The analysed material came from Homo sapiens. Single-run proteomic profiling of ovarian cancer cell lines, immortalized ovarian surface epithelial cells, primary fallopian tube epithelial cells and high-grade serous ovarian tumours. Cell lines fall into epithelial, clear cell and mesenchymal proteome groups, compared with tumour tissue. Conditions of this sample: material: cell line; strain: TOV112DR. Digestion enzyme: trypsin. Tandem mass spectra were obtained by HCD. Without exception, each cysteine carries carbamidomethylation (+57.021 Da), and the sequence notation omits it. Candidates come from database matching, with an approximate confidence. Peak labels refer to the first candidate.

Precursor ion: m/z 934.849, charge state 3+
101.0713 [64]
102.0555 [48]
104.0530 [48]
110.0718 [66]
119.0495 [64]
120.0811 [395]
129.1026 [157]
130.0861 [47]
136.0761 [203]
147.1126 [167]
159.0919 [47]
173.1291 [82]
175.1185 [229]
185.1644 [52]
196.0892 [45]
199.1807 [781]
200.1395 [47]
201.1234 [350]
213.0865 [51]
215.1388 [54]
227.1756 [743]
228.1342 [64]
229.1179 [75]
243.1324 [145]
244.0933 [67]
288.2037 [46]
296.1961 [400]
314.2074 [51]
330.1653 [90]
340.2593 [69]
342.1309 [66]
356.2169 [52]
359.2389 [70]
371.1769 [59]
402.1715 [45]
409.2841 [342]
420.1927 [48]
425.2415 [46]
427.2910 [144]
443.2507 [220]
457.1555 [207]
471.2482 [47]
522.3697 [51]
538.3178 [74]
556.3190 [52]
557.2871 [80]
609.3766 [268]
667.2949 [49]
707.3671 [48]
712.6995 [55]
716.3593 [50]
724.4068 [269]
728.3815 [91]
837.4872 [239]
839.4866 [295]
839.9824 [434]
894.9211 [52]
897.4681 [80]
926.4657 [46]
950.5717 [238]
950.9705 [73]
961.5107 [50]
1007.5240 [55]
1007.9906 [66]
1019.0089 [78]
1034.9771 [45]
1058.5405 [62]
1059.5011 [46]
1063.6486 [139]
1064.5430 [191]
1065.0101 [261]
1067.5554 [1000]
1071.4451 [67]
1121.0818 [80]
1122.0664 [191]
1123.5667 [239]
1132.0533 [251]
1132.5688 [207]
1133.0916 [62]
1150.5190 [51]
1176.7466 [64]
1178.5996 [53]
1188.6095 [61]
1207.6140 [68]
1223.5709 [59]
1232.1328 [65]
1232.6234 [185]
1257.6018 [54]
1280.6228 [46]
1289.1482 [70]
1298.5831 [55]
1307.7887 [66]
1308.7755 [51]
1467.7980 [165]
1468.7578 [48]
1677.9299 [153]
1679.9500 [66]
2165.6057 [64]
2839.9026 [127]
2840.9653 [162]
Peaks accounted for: imm(E) (102.0555), imm(M) (104.0530), imm(H) (110.0718), internal-LS-CO (173.1291), y1 (175.1185), a2 (199.1807), internal-LS (201.1234), internal-PD (213.0865), internal-LE-CO (215.1388), b2 (227.1756), internal-ID (229.1179), internal-LE (243.1324), y2 (288.2037), internal-ILS-H2O (296.1961), internal-ILS (314.2074), internal-SLE (330.1653), b3 (340.2593), internal-EPD (342.1309), y3 (359.2389), b4-H2O (409.2841), b4 (427.2910), internal-LSLE (443.2507), internal-PDED (457.1555), b5-H2O (522.3697), y5 (609.3766), internal-PDEDPL (667.2949), y6 (724.4068), internal-PLCMLL (728.3815), y7 (837.4872), y14++ (839.4866), y14++ 13C (839.9824), y8 (950.5717), y16++ (961.5107), y17++ (1019.0089), y18-H2O++ (1058.5405), y9 (1063.6486), y18++ (1067.5554), y19-NH3++ (1123.5667), y10 (1176.7466), y20++ (1188.6095), y21++ (1232.1328), y11 (1307.7887), y12 (1467.7980), y14 (1677.9299)
Assignment: LILSLEPDEDPLCMLLLIDHLALR
Confidence in the match: 0.99
Intensity explained: 63%
Bonds covered: 18 of 23
Source protein: Ribosome quality control complex subunit TCF25 (TCF25, Q9BQ70)
Precursor neutral mass: 2801.525 Da
Order taken from the database: L5-E6, E9-D10, P11-L12, H20-L21